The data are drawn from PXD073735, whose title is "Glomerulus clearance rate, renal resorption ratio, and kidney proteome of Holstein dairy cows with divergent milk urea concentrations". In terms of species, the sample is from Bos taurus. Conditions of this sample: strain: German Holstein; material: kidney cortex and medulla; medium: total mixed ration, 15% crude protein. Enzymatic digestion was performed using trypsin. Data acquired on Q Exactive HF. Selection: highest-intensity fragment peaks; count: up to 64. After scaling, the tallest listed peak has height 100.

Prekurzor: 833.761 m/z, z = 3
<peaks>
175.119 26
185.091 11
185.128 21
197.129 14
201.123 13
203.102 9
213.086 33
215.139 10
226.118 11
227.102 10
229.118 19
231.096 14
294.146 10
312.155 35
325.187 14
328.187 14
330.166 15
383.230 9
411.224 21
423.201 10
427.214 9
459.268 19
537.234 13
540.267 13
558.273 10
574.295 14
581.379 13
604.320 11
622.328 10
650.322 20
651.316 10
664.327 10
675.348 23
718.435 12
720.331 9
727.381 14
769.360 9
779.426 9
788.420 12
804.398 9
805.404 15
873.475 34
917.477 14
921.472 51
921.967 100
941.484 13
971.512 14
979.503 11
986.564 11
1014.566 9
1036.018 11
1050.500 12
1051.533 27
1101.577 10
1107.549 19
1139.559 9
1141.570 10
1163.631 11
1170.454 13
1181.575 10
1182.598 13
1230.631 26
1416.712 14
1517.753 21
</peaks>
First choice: ETVVEVPQ[Deamidated]VTWEDIGGLEDVKR
ID confidence: likely, 75%
Next best: ETVVEVPQVTWEDIGGLEDVKR with an M+1 precursor (unlikely, 20%)
The extra dalton could be deamidation or an isotope peak.
From protein: Transitional endoplasmic reticulum ATPase (VCP, Q3ZBT1) | Location: 466-487
Ions assigned for the first candidate: 175.12 y1, 203.10 a2, 213.09 b2-H2O, 231.10 b2, 312.16 b3-H2O, 328.19 int(VVE), 330.17 b3, 411.22 b4-H2O, 540.27 b5-H2O, 558.27 b5, 873.48 y8, 921.97 y16++, 971.51 y17++, 986.56 y9, 1036.02 y18++, 1101.58 y10, 1230.63 y11, 1416.71 y12, 1517.75 y13